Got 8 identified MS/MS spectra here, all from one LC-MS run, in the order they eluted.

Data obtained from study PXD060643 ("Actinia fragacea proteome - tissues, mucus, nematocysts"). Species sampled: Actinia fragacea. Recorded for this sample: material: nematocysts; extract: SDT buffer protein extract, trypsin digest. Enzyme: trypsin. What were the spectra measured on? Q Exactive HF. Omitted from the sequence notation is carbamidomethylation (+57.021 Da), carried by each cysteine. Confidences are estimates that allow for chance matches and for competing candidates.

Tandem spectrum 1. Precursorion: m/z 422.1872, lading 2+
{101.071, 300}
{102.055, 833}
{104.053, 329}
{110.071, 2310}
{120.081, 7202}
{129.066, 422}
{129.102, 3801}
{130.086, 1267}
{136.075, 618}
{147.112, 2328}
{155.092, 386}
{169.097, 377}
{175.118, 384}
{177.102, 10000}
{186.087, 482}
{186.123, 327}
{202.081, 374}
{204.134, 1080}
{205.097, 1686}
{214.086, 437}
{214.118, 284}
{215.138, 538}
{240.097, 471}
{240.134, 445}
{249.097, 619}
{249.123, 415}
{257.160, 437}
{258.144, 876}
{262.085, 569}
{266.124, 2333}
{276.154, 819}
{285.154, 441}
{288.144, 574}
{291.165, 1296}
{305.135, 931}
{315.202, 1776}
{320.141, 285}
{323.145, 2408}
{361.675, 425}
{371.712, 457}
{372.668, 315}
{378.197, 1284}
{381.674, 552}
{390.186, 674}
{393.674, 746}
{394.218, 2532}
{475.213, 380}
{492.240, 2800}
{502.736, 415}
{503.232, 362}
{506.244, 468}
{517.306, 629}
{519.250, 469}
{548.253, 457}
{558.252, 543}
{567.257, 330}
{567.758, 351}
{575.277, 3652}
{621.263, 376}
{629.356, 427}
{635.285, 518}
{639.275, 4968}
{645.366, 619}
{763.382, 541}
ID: GFM(ox)NSSGK
Chance of being right: 99%
Other possibilities: none
Molecular formula: C34H54N10O13S; Matched intensity: 61%; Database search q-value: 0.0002
Fragment ions: 147.112 (y1), 204.134 (y2), 291.165 (y3), 378.197 (y4), 492.240 (y5), 639.275 (y6), 320.141 (y6^2+), 393.674 (y7^2+), 205.097 (b2), 129.102 (y1-H2O), 130.086 (y1-NH3), 186.123 (y2-H2O), 475.213 (y5-NH3), 575.277 (y6-CH4SO), 621.263 (y6-H2O), 288.144 (y6-CH4SO^2+), 361.675 (y7-CH4SO^2+), 177.102 (a2), 390.186 (parent-CH4SO^2+), 202.081 (int(NS)), 262.085 (int(M(ox)N)), 104.053 (immonium M), 120.081 (immonium F)

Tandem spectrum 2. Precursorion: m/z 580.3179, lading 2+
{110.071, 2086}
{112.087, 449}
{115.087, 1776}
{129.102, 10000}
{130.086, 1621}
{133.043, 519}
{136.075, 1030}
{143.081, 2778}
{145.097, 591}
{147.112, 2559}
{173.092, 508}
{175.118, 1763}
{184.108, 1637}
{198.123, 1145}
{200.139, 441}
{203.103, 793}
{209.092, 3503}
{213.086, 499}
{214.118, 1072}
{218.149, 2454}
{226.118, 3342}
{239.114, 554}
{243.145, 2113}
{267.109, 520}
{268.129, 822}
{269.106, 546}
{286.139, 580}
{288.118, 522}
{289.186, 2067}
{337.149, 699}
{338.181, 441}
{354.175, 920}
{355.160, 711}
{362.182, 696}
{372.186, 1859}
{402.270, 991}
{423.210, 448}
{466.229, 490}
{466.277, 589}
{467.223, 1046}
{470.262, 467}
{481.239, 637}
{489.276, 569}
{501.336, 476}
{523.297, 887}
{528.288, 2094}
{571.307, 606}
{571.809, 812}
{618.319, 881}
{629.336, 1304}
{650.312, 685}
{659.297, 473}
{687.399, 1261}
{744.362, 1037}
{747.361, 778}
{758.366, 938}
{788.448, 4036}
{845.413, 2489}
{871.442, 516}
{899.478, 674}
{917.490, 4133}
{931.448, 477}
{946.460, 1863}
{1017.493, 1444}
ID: NKETGEVLAAK
Chance of being right: 99%
Other possibilities: none
Molecular formula: C49H86N14O18; Matched intensity: 53%; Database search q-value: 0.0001
Fragment ions: 147.112 (y1), 218.149 (y2), 289.186 (y3), 402.270 (y4), 501.336 (y5), 687.399 (y7), 788.448 (y8), 917.490 (y9), 523.297 (y10^2+), 243.145 (b2), 372.186 (b3), 659.297 (b6), 758.366 (b7), 871.442 (b8), 129.102 (y1-H2O), 130.086 (y1-NH3), 200.139 (y2-H2O), 899.478 (y9-H2O), 226.118 (b2-NH3), 354.175 (b3-H2O), 355.160 (b3-NH3), 571.307 (parent-H2O^2+), 571.809 (parent-NH3^2+), 268.129 (int(GEV-H2O)), 286.139 (int(GEV)), 288.118 (int(ETG))
Likely also present: AAATTDYYKR/2 at m/z 580.29, with 143.081 (b2), 175.118 (y1), 214.118 (b3), 466.277 (y3), 629.336 (y4), 744.362 (y5), 845.413 (y6), 946.460 (y7), 1017.493 (y8)

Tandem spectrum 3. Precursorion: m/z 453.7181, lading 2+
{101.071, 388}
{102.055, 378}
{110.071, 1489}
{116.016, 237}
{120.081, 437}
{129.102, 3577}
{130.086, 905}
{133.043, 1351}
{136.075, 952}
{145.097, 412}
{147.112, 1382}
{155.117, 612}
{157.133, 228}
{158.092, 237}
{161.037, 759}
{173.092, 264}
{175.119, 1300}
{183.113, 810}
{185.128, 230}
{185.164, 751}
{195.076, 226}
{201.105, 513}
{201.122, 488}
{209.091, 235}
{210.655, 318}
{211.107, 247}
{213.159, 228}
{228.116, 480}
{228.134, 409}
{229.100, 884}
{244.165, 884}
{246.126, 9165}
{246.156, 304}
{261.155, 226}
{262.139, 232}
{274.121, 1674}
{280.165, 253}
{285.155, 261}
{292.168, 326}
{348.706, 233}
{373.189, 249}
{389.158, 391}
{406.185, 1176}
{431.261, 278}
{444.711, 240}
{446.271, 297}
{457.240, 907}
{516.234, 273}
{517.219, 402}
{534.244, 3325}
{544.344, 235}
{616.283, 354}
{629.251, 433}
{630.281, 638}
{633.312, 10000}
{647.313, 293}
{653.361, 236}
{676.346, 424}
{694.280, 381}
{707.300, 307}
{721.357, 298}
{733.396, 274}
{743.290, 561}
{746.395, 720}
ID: CIVQCAR
Chance of being right: 99%
Other possibilities: none
Molecular formula: C35H63N13O11S2; Matched intensity: 58%; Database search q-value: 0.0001
Fragment ions: 175.119 (y1), 246.156 (y2), 406.185 (y3), 534.244 (y4), 633.312 (y5), 746.395 (y6), 274.121 (b2), 373.189 (b3), 158.092 (y1-NH3), 389.158 (y3-NH3), 516.234 (y4-H2O), 517.219 (y4-NH3), 616.283 (y5-NH3), 133.043 (a1), 246.126 (a2), 444.711 (parent-H2O^2+), 185.164 (int(IV-CO)), 213.159 (int(IV)), 228.134 (int(VQ)), 101.071 (immonium Q)

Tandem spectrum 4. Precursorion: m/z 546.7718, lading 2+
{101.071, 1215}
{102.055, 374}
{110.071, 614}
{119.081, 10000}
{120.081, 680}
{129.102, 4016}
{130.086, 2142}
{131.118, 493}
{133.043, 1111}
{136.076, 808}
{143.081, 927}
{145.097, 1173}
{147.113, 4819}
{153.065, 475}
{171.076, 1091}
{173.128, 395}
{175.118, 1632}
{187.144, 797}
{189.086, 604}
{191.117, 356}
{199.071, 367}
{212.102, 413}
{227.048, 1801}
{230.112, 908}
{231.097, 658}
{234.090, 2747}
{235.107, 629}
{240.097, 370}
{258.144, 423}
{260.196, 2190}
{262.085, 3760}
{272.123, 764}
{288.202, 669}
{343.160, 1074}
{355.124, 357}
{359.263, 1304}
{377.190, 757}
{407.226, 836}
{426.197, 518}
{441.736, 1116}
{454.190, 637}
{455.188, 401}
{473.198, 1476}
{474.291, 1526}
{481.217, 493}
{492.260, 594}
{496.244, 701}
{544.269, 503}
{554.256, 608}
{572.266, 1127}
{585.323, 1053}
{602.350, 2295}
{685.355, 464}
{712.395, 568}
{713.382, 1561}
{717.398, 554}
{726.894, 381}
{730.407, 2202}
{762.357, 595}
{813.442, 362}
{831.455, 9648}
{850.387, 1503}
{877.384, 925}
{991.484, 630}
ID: TCTQQDVLK
Chance of being right: 99%
Other possibilities: none
Molecular formula: C44H77N13O17S; Matched intensity: 56%; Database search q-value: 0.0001
Fragment ions: 147.113 (y1), 260.196 (y2), 359.263 (y3), 474.291 (y4), 602.350 (y5), 730.407 (y6), 831.455 (y7), 991.484 (y8), 496.244 (y8^2+), 262.085 (b2), 129.102 (y1-H2O), 130.086 (y1-NH3), 585.323 (y5-NH3), 712.395 (y6-H2O), 713.382 (y6-NH3), 813.442 (y7-H2O), 407.226 (y7-H2O^2+), 234.090 (a2), 212.102 (int(TQ-H2O)), 230.112 (int(TQ)), 343.160 (int(QDV)), 473.198 (int(TQQD)), 101.071 (immonium Q), 133.043 (immonium C(cam))

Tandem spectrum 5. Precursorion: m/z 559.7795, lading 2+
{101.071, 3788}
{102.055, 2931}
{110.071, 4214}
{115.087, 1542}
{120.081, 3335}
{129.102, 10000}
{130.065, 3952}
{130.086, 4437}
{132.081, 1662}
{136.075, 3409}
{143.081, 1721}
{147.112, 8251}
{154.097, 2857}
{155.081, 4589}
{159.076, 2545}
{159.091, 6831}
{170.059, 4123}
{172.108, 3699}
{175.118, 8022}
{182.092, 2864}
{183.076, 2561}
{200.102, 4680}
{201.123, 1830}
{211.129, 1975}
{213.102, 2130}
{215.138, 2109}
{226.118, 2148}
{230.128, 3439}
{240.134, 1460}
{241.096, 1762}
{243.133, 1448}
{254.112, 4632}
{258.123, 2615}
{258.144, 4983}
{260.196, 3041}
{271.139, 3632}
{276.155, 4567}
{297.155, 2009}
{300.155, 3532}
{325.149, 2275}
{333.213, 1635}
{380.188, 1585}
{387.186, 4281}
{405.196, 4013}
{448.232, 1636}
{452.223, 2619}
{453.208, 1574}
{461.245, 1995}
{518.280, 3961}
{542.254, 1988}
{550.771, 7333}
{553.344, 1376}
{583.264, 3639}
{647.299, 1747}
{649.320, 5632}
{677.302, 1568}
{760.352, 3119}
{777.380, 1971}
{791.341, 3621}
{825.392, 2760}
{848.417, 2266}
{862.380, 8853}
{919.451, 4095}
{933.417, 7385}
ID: QAAAQMLEEK
Chance of being right: 99%
Other possibilities: none
Molecular formula: C46H79N13O17S; Matched intensity: 54%; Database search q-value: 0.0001
Fragment ions: 147.112 (y1), 276.155 (y2), 405.196 (y3), 518.280 (y4), 649.320 (y5), 777.380 (y6), 848.417 (y7), 919.451 (y8), 200.102 (b2), 271.139 (b3), 129.102 (y1-H2O), 130.086 (y1-NH3), 258.144 (y2-H2O), 387.186 (y3-H2O), 760.352 (y6-NH3), 380.188 (y6-H2O^2+), 182.092 (b2-H2O), 183.076 (b2-NH3), 254.112 (b3-NH3), 325.149 (b4-NH3), 452.223 (b5-H2O), 453.208 (b5-NH3), 583.264 (b6-H2O), 825.392 (b8-H2O), 101.071 (a1), 172.108 (a2), 550.771 (parent-H2O^2+), 115.087 (int(AA-CO)), 143.081 (int(AA)), 215.138 (int(LE-CO)), 243.133 (int(LE)), 102.055 (immonium E)
Likely also present: WAANNDCIR/2 at m/z 560.25, with 175.118 (y1), 258.123 (b2), 448.232 (y3), 677.302 (y5), 791.341 (y6), 862.380 (y7), 933.417 (y8)

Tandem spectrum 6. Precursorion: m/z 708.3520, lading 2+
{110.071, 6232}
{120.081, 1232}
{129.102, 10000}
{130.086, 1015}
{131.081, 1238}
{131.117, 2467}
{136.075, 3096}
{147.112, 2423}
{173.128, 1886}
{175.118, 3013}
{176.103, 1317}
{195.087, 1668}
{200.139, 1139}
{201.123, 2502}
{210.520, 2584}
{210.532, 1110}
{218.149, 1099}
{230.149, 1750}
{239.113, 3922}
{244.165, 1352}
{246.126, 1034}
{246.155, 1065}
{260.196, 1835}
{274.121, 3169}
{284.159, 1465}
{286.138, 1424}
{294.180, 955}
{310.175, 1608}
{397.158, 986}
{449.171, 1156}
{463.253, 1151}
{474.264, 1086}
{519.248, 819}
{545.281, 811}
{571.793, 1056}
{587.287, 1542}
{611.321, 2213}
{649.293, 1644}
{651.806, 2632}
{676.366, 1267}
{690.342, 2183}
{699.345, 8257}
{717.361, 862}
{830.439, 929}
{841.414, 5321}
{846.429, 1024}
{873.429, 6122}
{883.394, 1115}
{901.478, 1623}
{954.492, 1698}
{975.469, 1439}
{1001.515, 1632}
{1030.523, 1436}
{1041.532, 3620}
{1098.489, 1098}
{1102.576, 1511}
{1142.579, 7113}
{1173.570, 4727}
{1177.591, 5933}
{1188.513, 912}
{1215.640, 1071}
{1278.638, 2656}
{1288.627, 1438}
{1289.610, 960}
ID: HTFEALQNSNVR
Chance of being right: 99%
Other possibilities: none
Molecular formula: C60H94N20O20; Matched intensity: 25%; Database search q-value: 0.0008
Fragment ions: 175.118 (y1), 717.361 (y6), 830.439 (y7), 901.478 (y8), 1030.523 (y9), 1177.591 (y10), 1278.638 (y11), 239.113 (b2), 699.345 (b6), 110.071 (immonium H), 120.081 (immonium F)

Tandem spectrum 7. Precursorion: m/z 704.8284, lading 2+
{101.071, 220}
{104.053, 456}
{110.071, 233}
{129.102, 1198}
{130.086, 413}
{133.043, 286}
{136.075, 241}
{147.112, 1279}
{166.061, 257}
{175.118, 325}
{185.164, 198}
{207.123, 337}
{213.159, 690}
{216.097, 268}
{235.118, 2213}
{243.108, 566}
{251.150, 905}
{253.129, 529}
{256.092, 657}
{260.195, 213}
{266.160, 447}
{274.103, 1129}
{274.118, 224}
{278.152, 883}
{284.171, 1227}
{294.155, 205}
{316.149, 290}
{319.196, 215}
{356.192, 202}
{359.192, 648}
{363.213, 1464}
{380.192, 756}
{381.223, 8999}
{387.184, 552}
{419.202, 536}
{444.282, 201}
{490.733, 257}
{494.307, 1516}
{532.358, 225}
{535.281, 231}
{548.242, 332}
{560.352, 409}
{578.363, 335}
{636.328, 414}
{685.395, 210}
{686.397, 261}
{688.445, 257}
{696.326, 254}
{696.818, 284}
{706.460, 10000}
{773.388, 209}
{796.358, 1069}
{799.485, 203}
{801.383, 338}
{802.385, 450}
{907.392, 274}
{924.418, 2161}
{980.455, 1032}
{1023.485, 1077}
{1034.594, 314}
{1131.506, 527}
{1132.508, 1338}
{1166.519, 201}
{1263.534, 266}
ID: RFDEPGVQSDMK
Chance of being right: 90%
Other possibilities: none
Molecular formula: C59H93N17O21S; Matched intensity: 12%; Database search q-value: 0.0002
Fragment ions: 147.112 (y1), 278.152 (y2), 419.202 (b3), 548.242 (b4), 801.383 (b7), 1131.506 (b10), 129.102 (y1-H2O), 130.086 (y1-NH3), 773.388 (a7), 101.071 (immonium Q), 104.053 (immonium M)

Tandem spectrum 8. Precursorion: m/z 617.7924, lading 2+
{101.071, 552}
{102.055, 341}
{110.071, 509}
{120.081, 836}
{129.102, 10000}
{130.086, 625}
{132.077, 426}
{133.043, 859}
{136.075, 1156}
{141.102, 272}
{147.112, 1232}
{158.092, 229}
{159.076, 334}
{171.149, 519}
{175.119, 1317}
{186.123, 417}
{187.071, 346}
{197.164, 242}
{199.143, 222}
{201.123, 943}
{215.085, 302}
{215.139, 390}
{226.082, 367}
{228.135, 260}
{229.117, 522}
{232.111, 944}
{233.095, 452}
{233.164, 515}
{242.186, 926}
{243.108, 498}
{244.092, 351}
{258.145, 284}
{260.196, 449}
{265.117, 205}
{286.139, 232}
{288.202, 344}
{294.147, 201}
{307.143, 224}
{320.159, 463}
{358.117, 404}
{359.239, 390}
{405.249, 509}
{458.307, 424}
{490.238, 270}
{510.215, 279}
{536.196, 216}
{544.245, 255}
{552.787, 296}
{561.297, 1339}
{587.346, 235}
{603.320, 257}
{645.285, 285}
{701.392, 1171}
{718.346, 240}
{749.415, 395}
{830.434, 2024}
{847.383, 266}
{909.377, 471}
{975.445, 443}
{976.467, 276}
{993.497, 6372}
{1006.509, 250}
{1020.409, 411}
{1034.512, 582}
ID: NQYAITSYM(ox)K
Chance of being right: 90%
Other possibilities: none
Molecular formula: C54H83N13O18S; Matched intensity: 33%; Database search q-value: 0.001
Fragment ions: 147.112 (y1), 294.147 (y2), 544.245 (y4), 645.285 (y5), 243.108 (b2), 129.102 (y1-H2O), 130.086 (y1-NH3), 975.445 (y8-NH3), 226.082 (b2-NH3), 101.071 (immonium Q), 136.075 (immonium Y)